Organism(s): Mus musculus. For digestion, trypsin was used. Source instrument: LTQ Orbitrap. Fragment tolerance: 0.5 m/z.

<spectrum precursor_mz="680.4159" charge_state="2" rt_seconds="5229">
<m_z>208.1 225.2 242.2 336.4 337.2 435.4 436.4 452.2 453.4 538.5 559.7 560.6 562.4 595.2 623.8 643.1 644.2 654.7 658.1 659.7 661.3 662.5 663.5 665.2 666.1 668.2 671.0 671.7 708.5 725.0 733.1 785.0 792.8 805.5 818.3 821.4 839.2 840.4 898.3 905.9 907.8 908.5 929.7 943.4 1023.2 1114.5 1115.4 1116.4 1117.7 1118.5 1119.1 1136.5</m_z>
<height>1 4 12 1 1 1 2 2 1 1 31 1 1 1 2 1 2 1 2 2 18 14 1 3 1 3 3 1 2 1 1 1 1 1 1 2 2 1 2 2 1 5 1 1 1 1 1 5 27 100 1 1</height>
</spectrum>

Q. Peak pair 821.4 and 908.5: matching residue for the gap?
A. The match is serine (S): gap 87.1, residue mass 87.0.

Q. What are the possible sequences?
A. IQPLSLEELLAK(+6.02)
Certainty: confident

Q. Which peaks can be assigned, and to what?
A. 225.2 b_2-NH3; 242.2 b_2; 559.7 y_10 2+; 821.4 y_7; 908.5 y_8; 1118.5 y_10

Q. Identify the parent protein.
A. Probable ATP-dependent RNA helicase DDX23 (Ddx23, D3Z0M9), residues 138 to 149.

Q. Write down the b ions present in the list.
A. b2.